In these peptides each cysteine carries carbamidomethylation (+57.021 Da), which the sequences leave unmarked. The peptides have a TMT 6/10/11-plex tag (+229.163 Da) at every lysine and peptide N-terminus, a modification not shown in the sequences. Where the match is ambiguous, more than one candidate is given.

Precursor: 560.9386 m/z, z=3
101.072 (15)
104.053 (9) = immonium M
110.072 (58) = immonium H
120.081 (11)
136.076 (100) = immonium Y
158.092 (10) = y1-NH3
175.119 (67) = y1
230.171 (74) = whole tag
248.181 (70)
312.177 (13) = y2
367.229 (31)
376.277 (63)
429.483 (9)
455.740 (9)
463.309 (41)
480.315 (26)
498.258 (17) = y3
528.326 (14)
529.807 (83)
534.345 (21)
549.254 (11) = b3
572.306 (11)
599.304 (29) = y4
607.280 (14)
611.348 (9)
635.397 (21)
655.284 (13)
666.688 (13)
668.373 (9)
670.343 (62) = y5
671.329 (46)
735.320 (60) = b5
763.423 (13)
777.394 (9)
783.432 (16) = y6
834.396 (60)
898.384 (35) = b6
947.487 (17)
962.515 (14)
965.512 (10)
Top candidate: M[Oxidation]GDADYLATWHR (confidence 99%)
Mods: oxidation on M1
Calculated mass: 1679.7929 Da
Precursor error: +0.6 ppm
Intensity explained: 46%
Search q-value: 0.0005
Precursor neutral mass: 1679.794 Da
Order taken from the database: M1-D3, A4-D5

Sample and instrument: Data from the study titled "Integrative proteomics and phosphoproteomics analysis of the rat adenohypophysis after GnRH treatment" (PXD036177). The sample was obtained from Rattus norvegicus. Recorded for this sample: material: adenohypophysis; multiplexed conditions: negative control and GnRH (gonadorelin) treated. Proteolytic enzyme: trypsin. The fragmentation method was HCD, and the measurements were made on Q Exactive HF.